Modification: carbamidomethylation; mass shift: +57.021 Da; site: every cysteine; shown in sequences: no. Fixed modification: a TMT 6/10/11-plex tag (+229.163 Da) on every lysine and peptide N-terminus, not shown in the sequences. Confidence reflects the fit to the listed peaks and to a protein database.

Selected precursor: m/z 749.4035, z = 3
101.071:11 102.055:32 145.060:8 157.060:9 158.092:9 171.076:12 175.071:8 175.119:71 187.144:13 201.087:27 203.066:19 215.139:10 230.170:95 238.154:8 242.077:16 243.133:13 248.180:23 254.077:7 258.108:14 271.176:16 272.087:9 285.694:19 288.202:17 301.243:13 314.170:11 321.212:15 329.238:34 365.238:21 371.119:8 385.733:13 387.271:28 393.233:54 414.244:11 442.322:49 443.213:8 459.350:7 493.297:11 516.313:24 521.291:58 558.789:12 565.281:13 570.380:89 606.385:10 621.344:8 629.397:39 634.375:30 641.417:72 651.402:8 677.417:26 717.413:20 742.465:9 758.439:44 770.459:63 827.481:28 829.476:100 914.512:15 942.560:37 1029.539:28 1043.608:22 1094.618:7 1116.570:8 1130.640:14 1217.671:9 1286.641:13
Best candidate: VIQAEGSDSSTLAEIEVLR (0.99)
Mods: only the fixed ones | Formula: C93[13C]4H165N24[15N]O35 | Theoretical neutral mass: 2245.2004 Da | Error: -5.2 ppm | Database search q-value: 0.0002 | Organism: Mus musculus | Observed mass: 2245.189 Da | Order taken from the database: none
Interpreted peaks:
| m/z | ion |
|---|---|
| 175.119 | y1 |
| 288.202 | y2 |
| 387.271 | y3 |
| 516.313 | y4 |
| 629.397 | y5 |
| 758.439 | y6 |
| 829.476 | y7 |
| 942.560 | y8 |
| 1043.608 | y9 |
| 1130.640 | y10 |
| 1217.671 | y11 |
| 329.238 | b1 |
| 442.322 | b2 |
| 570.380 | b3 |
| 641.417 | b4 |
| 770.459 | b5 |
| 827.481 | b6 |
| 914.512 | b7 |
| 1029.539 | b8 |
| 1116.570 | b9 |
| 158.092 | y1-NH3 |
| 271.176 | y2-NH3 |
| 1286.641 | b11-H2O |
| 301.243 | a1 |
| 742.465 | a5 |
| 145.060 | internal GS |
| 157.060 | internal SS-H2O |
| 175.071 | internal SS |
| 187.144 | internal TL-CO |
| 201.087 | internal AE |
| 203.066 | internal SD |
| 215.139 | internal TL |
| 243.133 | internal EI |
| 258.108 | internal AEG |
| 314.170 | internal LAE |
| 443.213 | internal AEIE |
| 101.071 | immonium Q |
| 102.055 | immonium E |
| 230.170 | intact tag |

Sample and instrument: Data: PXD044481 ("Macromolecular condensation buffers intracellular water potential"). The analysed material came from Mus musculus. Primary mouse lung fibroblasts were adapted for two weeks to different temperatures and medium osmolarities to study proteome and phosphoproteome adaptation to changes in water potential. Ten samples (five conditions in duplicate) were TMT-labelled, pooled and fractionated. Sample conditions: material: primary lung fibroblasts; tmt channels: control, hypoosmotic, hyperosmotic, low temperature, high temperature (duplicates) mixed in one run. Proteins were proteolysed with trypsin. Fragmentation: HCD; instrument: Q Exactive.